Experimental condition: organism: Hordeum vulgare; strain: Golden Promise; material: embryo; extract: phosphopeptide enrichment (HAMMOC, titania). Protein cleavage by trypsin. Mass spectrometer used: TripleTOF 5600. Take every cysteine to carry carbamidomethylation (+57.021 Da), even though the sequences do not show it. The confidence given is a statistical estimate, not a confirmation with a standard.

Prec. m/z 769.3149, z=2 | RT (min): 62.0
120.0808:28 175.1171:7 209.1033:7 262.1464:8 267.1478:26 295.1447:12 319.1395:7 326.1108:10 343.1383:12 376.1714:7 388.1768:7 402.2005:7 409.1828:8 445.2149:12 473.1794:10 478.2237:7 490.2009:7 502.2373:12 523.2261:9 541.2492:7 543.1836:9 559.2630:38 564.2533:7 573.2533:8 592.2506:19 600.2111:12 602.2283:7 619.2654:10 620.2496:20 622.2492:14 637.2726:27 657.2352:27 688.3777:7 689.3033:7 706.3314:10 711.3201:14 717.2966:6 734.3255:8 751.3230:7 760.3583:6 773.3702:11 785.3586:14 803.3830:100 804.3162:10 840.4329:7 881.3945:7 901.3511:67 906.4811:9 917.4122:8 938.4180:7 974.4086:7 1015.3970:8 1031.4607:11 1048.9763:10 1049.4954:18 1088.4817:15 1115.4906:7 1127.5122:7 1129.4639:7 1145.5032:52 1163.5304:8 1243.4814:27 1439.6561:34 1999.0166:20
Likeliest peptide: FFGGGGNPFGGGGS(+79.97)SR (more likely than not) / FFGGGGNPFGGGGSS(+79.97)R (less likely)
Localization is not certain.
Neutral mass: 1536.615 Da
Ion assignments (top candidate): imm. F = 120.0808; y1 = 175.1171; y2 = 262.1464; a2 = 267.1478; b2 = 295.1447; int FGGG = 319.1395; y9-H3PO4^2+ = 402.2005; b4 = 409.1828; y5-H3PO4 = 445.2149; y6-H3PO4 = 502.2373; b6 = 523.2261; y5 = 543.1836; y7-H3PO4 = 559.2630; y14-H3PO4^2+ = 573.2533; y6 = 600.2111; b7-H2O = 619.2654; b7-NH3 = 620.2496; y14^2+ = 622.2492; b7 = 637.2726; y7 = 657.2352; y8-H3PO4 = 706.3314; b8-NH3 = 717.2966; b8 = 734.3255; y9-H3PO4 = 803.3830; y8 = 804.3162; b9 = 881.3945; y9 = 901.3511; y10-H3PO4 = 917.4122; b10 = 938.4180; y10 = 1015.3970; y12-H3PO4 = 1031.4607; y13-H3PO4 = 1088.4817; y12 = 1129.4639; y14-H3PO4 = 1145.5032; y14 = 1243.4814